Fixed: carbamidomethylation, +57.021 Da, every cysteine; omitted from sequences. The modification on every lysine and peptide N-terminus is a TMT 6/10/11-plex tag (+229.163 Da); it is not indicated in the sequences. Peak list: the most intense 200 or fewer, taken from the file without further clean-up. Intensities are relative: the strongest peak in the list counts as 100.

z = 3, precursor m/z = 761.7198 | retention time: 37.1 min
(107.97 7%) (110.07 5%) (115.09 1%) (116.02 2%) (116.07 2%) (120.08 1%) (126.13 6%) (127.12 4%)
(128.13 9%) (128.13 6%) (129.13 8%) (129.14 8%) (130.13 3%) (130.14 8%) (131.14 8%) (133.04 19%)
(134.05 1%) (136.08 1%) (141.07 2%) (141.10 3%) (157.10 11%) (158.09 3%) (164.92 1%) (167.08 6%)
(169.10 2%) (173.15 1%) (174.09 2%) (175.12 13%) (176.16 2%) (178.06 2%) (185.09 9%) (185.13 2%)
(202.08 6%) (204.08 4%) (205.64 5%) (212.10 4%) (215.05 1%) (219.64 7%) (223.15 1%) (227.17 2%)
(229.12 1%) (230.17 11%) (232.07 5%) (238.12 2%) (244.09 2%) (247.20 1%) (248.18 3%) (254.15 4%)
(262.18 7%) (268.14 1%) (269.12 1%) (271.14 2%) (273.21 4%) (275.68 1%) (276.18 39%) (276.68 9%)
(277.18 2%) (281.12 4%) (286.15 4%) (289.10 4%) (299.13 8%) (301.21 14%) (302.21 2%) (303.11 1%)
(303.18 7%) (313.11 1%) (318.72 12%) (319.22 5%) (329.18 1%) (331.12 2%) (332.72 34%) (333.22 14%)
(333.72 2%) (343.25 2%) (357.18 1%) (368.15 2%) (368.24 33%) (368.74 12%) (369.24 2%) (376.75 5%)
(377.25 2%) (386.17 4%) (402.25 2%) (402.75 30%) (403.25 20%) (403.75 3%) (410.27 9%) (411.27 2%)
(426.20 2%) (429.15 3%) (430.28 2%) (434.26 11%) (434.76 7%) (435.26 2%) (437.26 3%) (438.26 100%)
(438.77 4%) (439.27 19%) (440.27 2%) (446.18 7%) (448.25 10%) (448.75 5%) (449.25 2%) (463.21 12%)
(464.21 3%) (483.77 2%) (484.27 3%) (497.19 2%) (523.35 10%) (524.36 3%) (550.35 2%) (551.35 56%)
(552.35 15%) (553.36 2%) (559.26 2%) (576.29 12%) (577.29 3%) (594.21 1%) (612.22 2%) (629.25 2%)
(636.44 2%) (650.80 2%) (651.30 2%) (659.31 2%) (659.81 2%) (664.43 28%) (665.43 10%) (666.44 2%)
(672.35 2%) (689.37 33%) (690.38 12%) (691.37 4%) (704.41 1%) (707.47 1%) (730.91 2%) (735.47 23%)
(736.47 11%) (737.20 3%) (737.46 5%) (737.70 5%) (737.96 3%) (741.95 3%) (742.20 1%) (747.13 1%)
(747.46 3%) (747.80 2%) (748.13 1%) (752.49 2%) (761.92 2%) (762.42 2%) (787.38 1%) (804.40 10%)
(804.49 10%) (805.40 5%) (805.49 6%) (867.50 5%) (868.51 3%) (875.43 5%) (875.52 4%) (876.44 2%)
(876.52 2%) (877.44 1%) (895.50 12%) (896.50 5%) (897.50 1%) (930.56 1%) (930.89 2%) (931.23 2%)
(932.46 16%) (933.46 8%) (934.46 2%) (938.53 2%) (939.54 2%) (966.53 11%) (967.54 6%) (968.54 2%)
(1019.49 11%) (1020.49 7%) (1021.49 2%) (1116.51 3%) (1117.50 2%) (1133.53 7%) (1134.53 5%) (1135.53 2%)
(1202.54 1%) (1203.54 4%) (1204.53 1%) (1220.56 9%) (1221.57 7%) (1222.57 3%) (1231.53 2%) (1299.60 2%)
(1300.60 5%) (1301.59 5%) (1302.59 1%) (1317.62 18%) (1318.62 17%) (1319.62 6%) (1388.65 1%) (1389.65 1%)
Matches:
  AHILACAPSNSGADLLCQR (very strong, 99%)
Calculated monoisotopic mass: 2282.1463 Da | Intensity explained: 79% | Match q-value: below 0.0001 | Precursor neutral mass: 2282.138 Da | Residues the ladder does not order: none
Peak identities:
175.12  y1+
303.18  y2+
463.21  y3+
576.29  y4+
689.37  y5+
804.40  y6+
875.43  y7+
932.46  y8+
1019.49  y9+
1133.53  y10+
1220.56  y11+
1317.62  y12+
659.31  y12++
1388.65  y13+
301.21  b1+
438.26  b2+
219.64  b2++
551.35  b3+
276.18  b3++
664.43  b4+
332.72  b4++
735.47  b5+
368.24  b5++
895.50  b6+
448.25  b6++
966.53  b7+
483.77  b7++
158.09  y1-NH3+
286.15  y2-NH3+
446.18  y3-NH3+
559.26  y4-NH3+
672.35  y5-NH3+
787.38  y6-NH3+
1116.51  y10-NH3+
1203.54  y11-NH3+
1299.60  y12-H2O+
1300.60  y12-NH3+
650.80  y12-NH3++
273.21  a1+
410.27  a2+
523.35  a3+
636.44  a4+
707.47  a5+
867.50  a6+
938.53  a7+
141.10  int(AP-CO)
157.10  int(PS-CO)
167.08  int(PS-H2O)
169.10  int(AP)
174.09  int(SN-CO)
185.09  int(PS)
185.13  int(LA)
202.08  int(SN)
204.08  int(AC-CO)
227.17  int(IL)
229.12  int(DL)
232.07  int(AC)
244.09  int(GAD)
281.12  int(PSN-H2O)
289.10  int(CQ)
299.13  int(PSN)
303.11  int(ACA)
331.12  int(SGAD)
357.18  int(GADL)
386.17  int(PSNS)
110.07  H immonium
133.04  C(cam) immonium
230.17  intact tag
126.13  tag reporter
127.12  tag reporter
128.13  tag reporter
128.13  tag reporter
129.13  tag reporter
129.14  tag reporter
130.13  tag reporter
130.14  tag reporter
131.14  tag reporter
134.05  C(cam) immonium 13C
276.68  b3++ 13C
277.18  b3++ 13C2
302.21  b1+ 13C
333.22  b4++ 13C
333.72  b4++ 13C2
368.74  b5++ 13C
369.24  b5++ 13C2
411.27  a2+ 13C
439.27  b2+ 13C
440.27  b2+ 13C2
448.75  b6++ 13C
449.25  b6++ 13C2
464.21  y3+ 13C
524.36  a3+ 13C
552.35  b3+ 13C
553.36  b3+ 13C2
577.29  y4+ 13C
651.30  y12-NH3++ 13C
659.81  y12++ 13C
665.43  b4+ 13C
666.44  b4+ 13C2
690.38  y5+ 13C
691.37  y5+ 13C2
736.47  b5+ 13C
805.40  y6+ 13C
868.51  a6+ 13C
876.44  y7+ 13C
877.44  y7+ 13C2
896.50  b6+ 13C
933.46  y8+ 13C
934.46  y8+ 13C2
939.54  a7+ 13C
967.54  b7+ 13C
968.54  b7+ 13C2
1020.49  y9+ 13C
1021.49  y9+ 13C2
1117.50  y10-NH3+ 13C
1134.53  y10+ 13C
1221.57  y11+ 13C
1222.57  y11+ 13C2
1301.59  y12-NH3+ 13C
1302.59  y12-NH3+ 13C2
1318.62  y12+ 13C
1319.62  y12+ 13C2
1389.65  y13+ 13C

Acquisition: Source species: Mus musculus. The sample: material: CD4+ T cell blasts; extract: streptavidin affinity purification; mixed: p110δ-AviTag vs control pull-down, unstimulated vs TCR-stimulated. Protease for the digest: trypsin. Peptides were fragmented with HCD and the spectra were recorded on Q Exactive Plus.